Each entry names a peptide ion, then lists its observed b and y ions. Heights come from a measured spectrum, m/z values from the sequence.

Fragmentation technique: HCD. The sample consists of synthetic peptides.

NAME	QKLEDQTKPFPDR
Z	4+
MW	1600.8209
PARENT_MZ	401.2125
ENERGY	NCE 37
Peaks
175.119   799 [y_1+]
194.103   82 [y_3++]
257.161   27 [b_2+]
290.146   179 [y_2+]
316.164   52 [y_5++]
387.199   805 [y_3+]
534.267   154 [y_4+]
614.314   69 [b_5+]
631.320   999 [y_5+]
759.415   51 [y_6+]
860.462   26 [y_7+]

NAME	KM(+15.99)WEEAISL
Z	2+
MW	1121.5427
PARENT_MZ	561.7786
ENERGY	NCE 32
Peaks
132.102   397 [y_1+]
219.134   999 [y_2+]
276.138   45 [b_2+]
332.218   10 [y_3+]
360.655   21 [b_5++]
396.173   29 [b_6++]
462.217   18 [b_3+]
496.231   47 [b_8++]
591.260   68 [b_4+]
720.302   222 [b_5+]
791.339   683 [b_6+]
904.423   290 [b_7+]
991.455   47 [b_8+]

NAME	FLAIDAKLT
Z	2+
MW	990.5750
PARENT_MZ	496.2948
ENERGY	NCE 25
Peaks
120.066   43 [y_1+]
261.160   570 [b_2+]
330.700   12 [y_6++]
332.197   258 [b_3+]
361.245   42 [y_3+]
366.219   19 [y_7++]
380.224   5 [b_7++]
422.761   43 [y_8++]
432.282   78 [y_4+]
436.766   8 [b_8++]
445.281   26 [b_4+]
547.309   275 [y_5+]
560.308   14 [b_5+]
631.345   7 [b_6+]
660.393   265 [y_6+]
731.430   999 [y_7+]
759.440   22 [b_7+]
844.514   69 [y_8+]
872.524   30 [b_8+]

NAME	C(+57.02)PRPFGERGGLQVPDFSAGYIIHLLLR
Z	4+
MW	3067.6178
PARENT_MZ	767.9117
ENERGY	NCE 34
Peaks
175.119   453 [y_1+]
288.203   156 [y_2+]
326.219   437 [y_5++]
382.761   273 [y_6++]
401.287   234 [y_3+]
439.303   217 [y_7++]
452.559   81 [b_12+++]
514.371   468 [y_4+]
520.834   126 [y_8++]
549.345   195 [y_9++]
614.306   92 [b_11++]
651.430   931 [y_5+]
676.995   108 [b_19+++]
678.336   289 [b_12++]
727.870   944 [b_13++]
764.514   857 [y_6+]
807.954   118 [y_14++]
833.910   999 [b_15++]
852.425   173 [b_23+++]
877.598   300 [y_7+]
907.444   337 [b_16++]
950.960   260 [b_17++]
986.478   321 [b_18++]
1014.989   934 [b_19++]
1096.521   548 [b_20++]
1153.063   235 [b_21++]
1209.605   186 [b_22++]

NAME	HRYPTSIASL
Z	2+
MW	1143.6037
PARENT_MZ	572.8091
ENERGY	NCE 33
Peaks
110.071   153 [immonium H]
132.102   450 [y_1+]
219.134   999 [y_2+]
290.171   88 [y_3+]
294.167   242 [b_2+]
328.169   167 [b_5++]
371.685   919 [b_6++]
428.227   765 [b_7++]
457.231   133 [b_3+]
463.746   774 [b_8++]
490.287   21 [y_5+]
507.262   228 [b_9++]
655.331   116 [b_5+]
688.388   18 [y_7+]
742.363   844 [b_6+]
851.451   26 [y_8+]
855.447   656 [b_7+]
926.484   689 [b_8+]
1007.552   84 [y_9+]
1013.516   136 [b_9+]

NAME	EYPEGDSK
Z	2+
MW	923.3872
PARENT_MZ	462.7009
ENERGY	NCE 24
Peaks
147.113   115 [y_1+]
234.145   368 [y_2+]
293.113   186 [b_2+]
316.648   999 [y_6++]
406.193   260 [y_4+]
535.236   138 [y_5+]
632.289   839 [y_6+]
691.257   242 [b_6+]

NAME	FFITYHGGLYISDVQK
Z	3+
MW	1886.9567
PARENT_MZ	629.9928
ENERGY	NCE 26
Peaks
147.113   42 [y_1+]
275.171   27 [y_2+]
295.144   249 [b_2+]
345.195   13 [y_6++]
374.240   49 [y_3+]
408.228   29 [b_3+]
489.267   28 [y_4+]
518.766   7 [b_9++]
576.299   165 [y_5+]
608.820   165 [y_11++]
689.383   121 [y_6+]
690.351   115 [y_12++]
740.875   316 [y_13++]
797.417   999 [y_14++]
852.446   87 [y_7+]
870.951   261 [y_15++]
923.441   13 [b_8+]
965.530   25 [y_8+]
1022.552   25 [y_9+]
1036.525   61 [b_9+]
1079.573   100 [y_10+]
1199.588   43 [b_10+]
1216.632   29 [y_11+]

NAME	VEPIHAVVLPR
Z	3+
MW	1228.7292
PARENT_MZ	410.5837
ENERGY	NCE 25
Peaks
136.589   1 [y_2++]
175.119   13 [y_1+]
193.132   10 [y_3++]
229.118   385 [b_2+]
242.666   4 [y_4++]
272.172   68 [y_2+]
288.661   13 [b_5++]
292.200   2 [y_5++]
324.179   11 [b_6++]
326.171   2 [b_3+]
327.719   1 [y_6++]
373.713   2 [b_7++]
385.256   73 [y_3+]
396.248   969 [y_7++]
423.248   1 [b_8++]
439.255   1 [b_4+]
452.790   88 [y_8++]
484.324   171 [y_4+]
501.316   999 [y_9++]
565.838   61 [y_10++]
576.314   3 [b_5+]
583.393   167 [y_5+]
647.351   6 [b_6+]
654.430   219 [y_6+]
746.420   3 [b_7+]
791.489   102 [y_7+]
845.488   1 [b_8+]
904.573   9 [y_8+]
958.572   1 [b_9+]

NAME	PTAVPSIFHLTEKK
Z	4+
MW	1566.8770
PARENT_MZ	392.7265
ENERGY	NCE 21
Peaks
147.113   161 [y_1+]
199.108   85 [b_2+]
270.145   376 [b_3+]
275.208   139 [y_2+]
301.508   20 [y_7+++]
309.695   48 [y_5++]
339.203   47 [y_8+++]
369.213   999 [b_4+]
378.224   158 [y_6++]
400.564   776 [y_10+++]
404.250   17 [y_3+]
451.758   810 [y_7++]
474.598   56 [b_13+++]
505.298   131 [y_4+]
508.300   506 [y_8++]
532.300   733 [b_10++]
551.816   952 [y_9++]
553.298   184 [b_6+]
600.343   410 [y_10++]
618.382   124 [y_5+]
755.441   93 [y_6+]
902.509   52 [y_7+]